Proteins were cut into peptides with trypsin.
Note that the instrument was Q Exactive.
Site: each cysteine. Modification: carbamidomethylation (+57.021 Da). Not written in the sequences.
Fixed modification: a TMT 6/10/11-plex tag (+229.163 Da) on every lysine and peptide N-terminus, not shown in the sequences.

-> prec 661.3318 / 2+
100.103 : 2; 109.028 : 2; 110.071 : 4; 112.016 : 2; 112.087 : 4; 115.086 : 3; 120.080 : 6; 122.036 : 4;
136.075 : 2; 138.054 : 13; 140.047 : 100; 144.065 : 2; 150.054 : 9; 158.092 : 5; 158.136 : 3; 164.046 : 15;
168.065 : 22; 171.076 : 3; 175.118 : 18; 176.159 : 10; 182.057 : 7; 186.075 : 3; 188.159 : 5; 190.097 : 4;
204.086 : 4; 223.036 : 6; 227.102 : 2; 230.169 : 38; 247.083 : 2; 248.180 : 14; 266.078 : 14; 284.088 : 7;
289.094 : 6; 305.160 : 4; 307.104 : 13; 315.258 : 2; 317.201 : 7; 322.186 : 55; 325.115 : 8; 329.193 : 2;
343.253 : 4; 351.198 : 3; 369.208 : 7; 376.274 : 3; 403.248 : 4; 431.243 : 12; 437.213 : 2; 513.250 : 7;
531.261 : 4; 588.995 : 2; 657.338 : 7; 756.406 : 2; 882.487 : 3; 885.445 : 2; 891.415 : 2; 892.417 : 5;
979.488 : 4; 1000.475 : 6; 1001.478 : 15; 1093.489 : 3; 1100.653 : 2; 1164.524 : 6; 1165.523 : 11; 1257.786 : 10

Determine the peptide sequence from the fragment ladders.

Since the precursor at m/z 661.3318 has charge 2+, its neutral mass is 1320.649 Da.

Reading the y ions from the C-terminus, with water plus a proton (19.018) as the start:
y1 175.118: +156.100 = R
y2 322.186: +147.068 = F
y3 437.213: +115.027 = D
y ion 891.415: +454.202 = a stretch of undetermined residues
Gap from the last y ion to MH+: 430.24 = a gap that could be N + S, after taking off the terminal +229.16

b ions in order from the N-terminus, measured from a proton (1.007):
b1 317.201: +316.194 = S with the terminal +229.16
b2 431.243: +114.042 = N
b4 657.338: +226.095 = a gap that could be E + P
b5 756.406: +99.068 = V
b6 885.445: +129.039 = E
b7 1000.475: +115.030 = D
From the end of the b ladder to the whole peptide (MH+, less water): 303.17 = a gap that could be F + R

Sequence with mass gaps: SN[226.095]VEDFR.

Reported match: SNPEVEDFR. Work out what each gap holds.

PE weighs 226.095, for the gap of 226.095.
Its calculated mass is 1320.651 Da, and the precursor gives 1320.649.

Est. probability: 99%
Assigned peaks: {"175.118": "y1", "322.186": "y2", "437.213": "y3", "891.415": "y7", "317.201": "b1", "431.243": "b2", "657.338": "b4", "756.406": "b5", "885.445": "b6", "1000.475": "b7", "158.092": "y1-17", "305.160": "y2-17", "403.248": "a2", "112.087": "immonium R-17", "120.080": "immonium F", "230.169": "intact tag"}